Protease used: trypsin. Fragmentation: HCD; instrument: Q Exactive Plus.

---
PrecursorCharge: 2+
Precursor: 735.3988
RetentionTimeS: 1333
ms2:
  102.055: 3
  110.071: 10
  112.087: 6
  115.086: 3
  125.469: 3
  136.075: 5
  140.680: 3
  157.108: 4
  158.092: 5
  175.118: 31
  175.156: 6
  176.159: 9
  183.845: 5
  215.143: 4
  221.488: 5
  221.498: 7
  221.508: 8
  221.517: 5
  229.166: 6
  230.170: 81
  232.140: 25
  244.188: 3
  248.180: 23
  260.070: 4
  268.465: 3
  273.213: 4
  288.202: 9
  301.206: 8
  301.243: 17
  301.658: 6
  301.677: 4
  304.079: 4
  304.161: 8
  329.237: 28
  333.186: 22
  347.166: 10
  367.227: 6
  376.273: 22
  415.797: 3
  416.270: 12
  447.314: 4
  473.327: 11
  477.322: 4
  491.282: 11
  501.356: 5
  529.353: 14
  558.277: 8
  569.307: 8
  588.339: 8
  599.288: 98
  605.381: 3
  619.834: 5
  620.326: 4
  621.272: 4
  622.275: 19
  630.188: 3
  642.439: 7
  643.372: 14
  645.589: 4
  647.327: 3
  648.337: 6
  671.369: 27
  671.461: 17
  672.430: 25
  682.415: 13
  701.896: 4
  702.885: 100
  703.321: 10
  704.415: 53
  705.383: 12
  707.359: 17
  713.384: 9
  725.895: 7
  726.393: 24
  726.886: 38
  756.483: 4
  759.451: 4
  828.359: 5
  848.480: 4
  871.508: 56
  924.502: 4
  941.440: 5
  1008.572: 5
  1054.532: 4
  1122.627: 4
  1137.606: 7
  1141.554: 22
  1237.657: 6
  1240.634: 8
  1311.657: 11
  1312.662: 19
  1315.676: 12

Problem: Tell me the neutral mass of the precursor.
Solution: Result 1468.783 Da; calc: (m/z − 1.00728) × 2.

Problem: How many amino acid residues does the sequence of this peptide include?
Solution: 11 residues.

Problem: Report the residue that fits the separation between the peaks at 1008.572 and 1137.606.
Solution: The residue mass of glutamate (E) is 129.043, which matches the gap of 129.034.

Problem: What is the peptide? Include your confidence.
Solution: [TMT6plex]-VSLINDHETGR
Confidence: 99%

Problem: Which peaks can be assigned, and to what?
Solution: 175.118 y1+, 232.140 y2+, 333.186 y3+, 599.288 y5+, 828.359 y7+, 941.440 y8+, 1054.532 y9+, 1141.554 y10+, 329.237 b1+, 416.270 b2+, 529.353 b3+, 642.439 b4+, 756.483 b5+, 871.508 b6+, 1008.572 b7+, 1137.606 b8+, 569.307 b8++, 619.834 b9++, 648.337 b10++, 157.108 y1-H2O+, 158.092 y1-NH3+, 301.243 a1+, 501.356 a3+, 726.393 parent-H2O++, 726.886 parent-NH3++, 102.055 immonium E, 110.071 immonium H, 112.087 immonium R-NH3, 230.170 tag ion

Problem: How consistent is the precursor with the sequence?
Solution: The theoretical m/z is 735.3991, which gives an error of -0.4 ppm.

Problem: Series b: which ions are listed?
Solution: b1, b2, b3, b4, b5, b6, b7, b8, b9 and b10.

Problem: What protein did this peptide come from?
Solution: RNA-binding protein (DQK91_14255, A0A6P1ZE90), residues 32 to 42.

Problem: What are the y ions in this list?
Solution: y1, y2, y3, y5, y7, y8, y9 and y10.